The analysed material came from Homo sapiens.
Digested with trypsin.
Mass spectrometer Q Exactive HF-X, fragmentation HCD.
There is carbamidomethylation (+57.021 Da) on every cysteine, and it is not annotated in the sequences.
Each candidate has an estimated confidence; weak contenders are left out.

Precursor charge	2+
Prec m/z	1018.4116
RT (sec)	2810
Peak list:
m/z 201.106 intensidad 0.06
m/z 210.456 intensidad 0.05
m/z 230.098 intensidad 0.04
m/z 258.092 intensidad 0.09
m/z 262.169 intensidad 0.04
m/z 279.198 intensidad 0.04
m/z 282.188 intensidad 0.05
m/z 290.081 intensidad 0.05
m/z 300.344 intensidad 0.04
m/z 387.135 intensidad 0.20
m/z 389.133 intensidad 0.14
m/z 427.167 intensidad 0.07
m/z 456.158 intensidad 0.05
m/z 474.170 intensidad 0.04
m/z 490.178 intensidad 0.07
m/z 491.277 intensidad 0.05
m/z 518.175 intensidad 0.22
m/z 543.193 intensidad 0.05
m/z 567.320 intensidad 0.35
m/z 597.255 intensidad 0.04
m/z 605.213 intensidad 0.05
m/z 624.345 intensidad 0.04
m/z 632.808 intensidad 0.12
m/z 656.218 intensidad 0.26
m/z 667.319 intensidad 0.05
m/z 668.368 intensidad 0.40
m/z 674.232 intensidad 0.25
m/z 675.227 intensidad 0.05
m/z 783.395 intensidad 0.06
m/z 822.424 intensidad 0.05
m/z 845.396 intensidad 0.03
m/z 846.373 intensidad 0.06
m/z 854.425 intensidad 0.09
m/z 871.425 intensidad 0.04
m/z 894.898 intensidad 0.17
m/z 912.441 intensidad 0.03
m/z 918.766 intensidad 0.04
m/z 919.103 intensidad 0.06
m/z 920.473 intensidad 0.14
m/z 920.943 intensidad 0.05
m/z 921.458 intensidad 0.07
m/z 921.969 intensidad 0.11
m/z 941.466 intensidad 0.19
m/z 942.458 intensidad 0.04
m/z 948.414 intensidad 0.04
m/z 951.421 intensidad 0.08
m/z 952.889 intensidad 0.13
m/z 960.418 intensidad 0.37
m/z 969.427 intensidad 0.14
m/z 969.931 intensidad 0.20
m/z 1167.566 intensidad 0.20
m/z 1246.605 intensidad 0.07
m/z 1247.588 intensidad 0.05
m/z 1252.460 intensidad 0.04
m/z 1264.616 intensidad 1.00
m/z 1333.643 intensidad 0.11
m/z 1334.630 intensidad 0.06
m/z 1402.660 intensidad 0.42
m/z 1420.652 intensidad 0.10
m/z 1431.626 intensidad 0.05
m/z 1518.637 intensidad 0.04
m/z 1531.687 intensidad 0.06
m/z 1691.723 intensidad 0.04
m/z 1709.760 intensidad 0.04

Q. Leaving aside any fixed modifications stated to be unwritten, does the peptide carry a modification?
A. Yes, this peptide has phosphorylation on S6 and a heavy SILAC label on R18.

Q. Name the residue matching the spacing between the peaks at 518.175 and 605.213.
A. The two peaks differ by 87.038; this matches serine (S), residue mass 87.032.

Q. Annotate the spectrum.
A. 282.19 y2 +TR[Label:13C(6)]; 567.32 y5 +PTS; 668.37 y6 +T; 783.40 y7 +D; 854.43 y8 +A; 941.47 y9 +S; 1167.57 y11 +PE; 1264.62 y12 +P; 632.81 y12++; 1518.64 y14 +SS[Phospho]; 952.89 y17++ +PCE; 389.13 b3 +MPC; 518.18 b4 +E; 605.21 b5 +S; 1246.61 y12-H2O; 1247.59 y12-NH3; 1333.64 y13-H3PO4; 667.32 y13-H3PO4++; 674.23 b6-H3PO4; 201.11 a2; 490.18 a4; 969.43 parent-H3PO4++; 230.10 int. PC-CO; 258.09 int. PC; 290.08 int. CE; 387.14 int. PCE; 597.26 int. PPESAD; 969.93 parent-H3PO4++ isotope

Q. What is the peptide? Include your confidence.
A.
1. MPCESS[Phospho]PPESADTPTSTR[Label:13C(6)] (confidence 99%)

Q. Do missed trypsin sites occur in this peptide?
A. It has none.

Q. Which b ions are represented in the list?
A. b3, b4 and b5.